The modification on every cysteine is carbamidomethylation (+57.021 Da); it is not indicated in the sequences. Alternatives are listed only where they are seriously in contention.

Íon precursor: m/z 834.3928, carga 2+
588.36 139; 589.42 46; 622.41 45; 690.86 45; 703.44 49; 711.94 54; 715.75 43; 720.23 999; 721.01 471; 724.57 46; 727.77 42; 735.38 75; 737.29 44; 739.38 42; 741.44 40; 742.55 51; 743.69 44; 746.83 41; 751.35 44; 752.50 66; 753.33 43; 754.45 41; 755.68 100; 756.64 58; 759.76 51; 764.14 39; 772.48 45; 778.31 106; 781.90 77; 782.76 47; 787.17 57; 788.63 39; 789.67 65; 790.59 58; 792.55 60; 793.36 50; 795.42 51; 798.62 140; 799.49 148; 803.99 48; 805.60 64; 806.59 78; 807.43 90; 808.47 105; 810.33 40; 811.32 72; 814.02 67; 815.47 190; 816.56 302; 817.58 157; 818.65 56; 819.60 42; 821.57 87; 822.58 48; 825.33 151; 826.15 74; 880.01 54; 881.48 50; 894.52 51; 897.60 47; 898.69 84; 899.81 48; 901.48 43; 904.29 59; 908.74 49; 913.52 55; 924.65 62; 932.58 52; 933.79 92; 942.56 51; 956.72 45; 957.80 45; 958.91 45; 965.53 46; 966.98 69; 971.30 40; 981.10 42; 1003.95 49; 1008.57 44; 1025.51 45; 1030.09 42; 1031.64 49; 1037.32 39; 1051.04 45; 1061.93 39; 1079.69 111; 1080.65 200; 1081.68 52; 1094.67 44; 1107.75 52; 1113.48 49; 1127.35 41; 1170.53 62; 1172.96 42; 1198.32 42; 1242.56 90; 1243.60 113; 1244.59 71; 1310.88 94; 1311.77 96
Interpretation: IDPVYFDDNWLN(deam)R, probability 75%; or IDPVYFDDN(deam)WLNR, probability 15%
The site of the modification is ambiguous.
Neutral mass: 1666.771 Da
Ions assigned (best match): [(703.44, "y5"), (1080.65, "y8"), (1243.60, "y9"), (720.23, "y11++"), (778.31, "y12++"), (588.36, "b5"), (735.38, "b6"), (965.53, "b8"), (1079.69, "b9"), (825.33, "prec-H2O++"), (1081.68, "y8 M+1"), (1244.59, "y9 M+1")]

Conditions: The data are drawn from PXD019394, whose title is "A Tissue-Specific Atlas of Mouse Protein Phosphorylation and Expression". In terms of species, the sample is from Mus musculus. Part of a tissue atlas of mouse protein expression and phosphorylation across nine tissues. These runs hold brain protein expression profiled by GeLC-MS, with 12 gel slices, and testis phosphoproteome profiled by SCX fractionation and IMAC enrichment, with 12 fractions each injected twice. Experimental condition: run type: fraction series; material: brain; extract: whole proteome, in-gel tryptic digest; fraction: 6. Peptides were generated by digestion with trypsin. Spectra were acquired by CID fragmentation; the instrument was LTQ Orbitrap. Fragment masses are of low resolution, good to about 0.5 m/z.